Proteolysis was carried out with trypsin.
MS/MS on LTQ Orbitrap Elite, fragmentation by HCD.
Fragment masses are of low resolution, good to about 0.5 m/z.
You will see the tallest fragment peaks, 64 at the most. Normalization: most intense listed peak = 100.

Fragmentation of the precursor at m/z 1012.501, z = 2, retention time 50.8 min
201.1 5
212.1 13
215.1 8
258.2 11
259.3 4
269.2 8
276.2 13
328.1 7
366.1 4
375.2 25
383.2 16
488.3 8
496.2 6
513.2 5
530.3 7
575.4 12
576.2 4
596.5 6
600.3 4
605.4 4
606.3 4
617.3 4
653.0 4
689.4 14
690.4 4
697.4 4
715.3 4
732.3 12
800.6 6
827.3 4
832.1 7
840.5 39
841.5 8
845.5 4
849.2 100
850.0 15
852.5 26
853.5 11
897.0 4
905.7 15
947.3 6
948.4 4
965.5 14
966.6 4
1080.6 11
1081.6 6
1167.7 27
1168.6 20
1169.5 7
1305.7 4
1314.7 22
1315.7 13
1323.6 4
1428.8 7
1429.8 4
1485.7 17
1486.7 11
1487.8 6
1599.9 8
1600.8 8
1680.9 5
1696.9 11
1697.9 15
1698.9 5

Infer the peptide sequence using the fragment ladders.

The neutral mass is 2022.987 Da for the 2+ precursor at m/z 1012.501.

y series from the C-terminal end, starting value H2O + H+ (19.018):
y2 276.2: +257.2 = possibly A + W, or E + K/Q, or R + T
y3 375.2: +99.0 = V
y4 488.3: +113.1 = L/I
y5 575.4: +87.1 = S
y6 689.4: +114.0 = N
y7 852.5: +163.1 = Y
y8 965.5: +113.0 = L/I
y9 1080.6: +115.1 = D
y10 1167.7: +87.1 = S
y11 1314.7: +147.0 = F
y12 1428.8: +114.1 = N
y13 1485.7: +56.9 = G
y14 1599.9: +114.2 = N
y15 1696.9: +97.0 = P
From the last y ion up to MH+: 327.1 = an unread stretch

Starting from a proton (1.007), the b series reads from the N-terminus:
b2 215.1: +214.1 = possibly D + V, or L/I + T
b3 328.1: +113.0 = L/I
b? 596.5: +268.4 = possibly H + M

Partial sequence: <214.1>LPNGNFSDLYNSLV<257.2>. Read L as L or I.

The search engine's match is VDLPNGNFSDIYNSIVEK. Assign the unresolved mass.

Gap 214.1 -> VD (214.095)
Gap 257.2 -> EK (257.138)
Calculated mass 2022.990 Da; observed 2022.987 Da.

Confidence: confident, 99%
Labelled peaks:
215.1	b2+
258.2	y2-H2O+
276.2	y2+
328.1	b3+
375.2	y3+
488.3	y4+
575.4	y5+
576.2	y5+ 13C
596.5	b6+
689.4	y6+
690.4	y6+ 13C
800.6	y14++
840.5	b8-NH3+
841.5	b8-NH3+ 13C
849.2	y15++
852.5	y7+
853.5	y7+ 13C
905.7	y16++
965.5	y8+
966.6	y8+ 13C
1080.6	y9+
1081.6	y9+ 13C
1167.7	y10+
1168.6	y10+ 13C
1314.7	y11+
1315.7	y11+ 13C
1428.8	y12+
1429.8	y12+ 13C
1485.7	y13+
1486.7	y13+ 13C
1599.9	y14+
1600.8	y14+ 13C
1696.9	y15+